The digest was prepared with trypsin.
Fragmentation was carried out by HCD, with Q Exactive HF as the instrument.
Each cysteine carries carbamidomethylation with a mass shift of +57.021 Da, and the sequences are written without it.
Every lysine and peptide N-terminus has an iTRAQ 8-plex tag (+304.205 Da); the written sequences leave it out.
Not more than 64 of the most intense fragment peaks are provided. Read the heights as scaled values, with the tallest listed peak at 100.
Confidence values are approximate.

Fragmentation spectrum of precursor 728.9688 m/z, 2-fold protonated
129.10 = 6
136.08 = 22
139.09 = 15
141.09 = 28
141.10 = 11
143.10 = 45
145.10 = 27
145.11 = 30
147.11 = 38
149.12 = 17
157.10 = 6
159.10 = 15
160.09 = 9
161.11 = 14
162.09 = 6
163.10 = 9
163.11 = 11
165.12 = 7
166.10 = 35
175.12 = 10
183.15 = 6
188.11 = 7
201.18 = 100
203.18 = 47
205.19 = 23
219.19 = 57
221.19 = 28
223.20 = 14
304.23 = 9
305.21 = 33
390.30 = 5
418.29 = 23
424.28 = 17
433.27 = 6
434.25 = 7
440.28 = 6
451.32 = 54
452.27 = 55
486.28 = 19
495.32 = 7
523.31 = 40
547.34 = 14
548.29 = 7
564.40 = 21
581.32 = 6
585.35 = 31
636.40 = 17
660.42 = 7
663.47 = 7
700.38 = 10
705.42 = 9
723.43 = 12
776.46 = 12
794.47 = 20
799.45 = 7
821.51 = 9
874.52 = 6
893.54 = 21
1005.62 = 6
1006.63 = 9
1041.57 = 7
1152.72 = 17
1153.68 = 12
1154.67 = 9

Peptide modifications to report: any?
The answer is no.

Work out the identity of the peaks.
451.32 [y1], 564.40 [y2], 663.47 [y3], 452.27 [b1], 523.31 [b2], 636.40 [b3], 723.43 [b4], 794.47 [b5], 893.54 [b6], 1006.63 [b7], 705.42 [b4-H2O], 776.46 [b5-H2O], 424.28 [a1], 495.32 [a2], 305.21 [tag ion]

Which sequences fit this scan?
FALSAVLK
P(correct): 99%

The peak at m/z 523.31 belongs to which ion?
m/z: 523.31 | Ion: b2 | Description: the first 2 residues (FA), charge 1+

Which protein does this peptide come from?
5'-nucleotidase SurE (surE, B0JX00), residues 86 to 93.